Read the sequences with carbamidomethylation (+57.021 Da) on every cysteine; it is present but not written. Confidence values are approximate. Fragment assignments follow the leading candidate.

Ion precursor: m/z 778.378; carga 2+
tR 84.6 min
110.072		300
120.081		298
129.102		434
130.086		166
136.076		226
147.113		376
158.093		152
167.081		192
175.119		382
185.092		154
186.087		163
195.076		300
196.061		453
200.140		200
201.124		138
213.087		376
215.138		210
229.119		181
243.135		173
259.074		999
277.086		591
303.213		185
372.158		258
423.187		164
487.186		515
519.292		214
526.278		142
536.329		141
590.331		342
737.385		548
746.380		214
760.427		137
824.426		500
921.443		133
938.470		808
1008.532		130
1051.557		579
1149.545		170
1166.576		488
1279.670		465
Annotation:
147.113 y1
303.213 y2
519.292 y4
590.331 y5
737.385 y6
824.426 y7
938.470 y8
1051.557 y9
526.278 y9(2+)
1166.576 y10
1279.670 y11
277.086 b2
129.102 y1-H2O
130.086 y1-NH3
921.443 y8-NH3
1149.545 y10-NH3
213.087 b2-CH4SO
259.074 b2-H2O
372.158 b3-H2O
487.186 b4-H2O
746.380 precursor-CH4SO(2+)
201.124 LD-CO internal
229.119 LD internal
120.081 imm(F)
Top candidate: EM[Oxidation]LDLNSFASERK
Reliability: 99%
Calculated mass: 1554.7348 Da
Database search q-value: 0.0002
Protein: PAT complex subunit CCDC47 (ccdc-47, Q23382)
Location: 244-256

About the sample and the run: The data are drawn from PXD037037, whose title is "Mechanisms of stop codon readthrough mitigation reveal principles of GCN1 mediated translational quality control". Organisms in this study: Caenorhabditis elegans and Homo sapiens. The digest was prepared with trypsin. The instrument was Q Exactive HF, and the fragmentation method was HCD.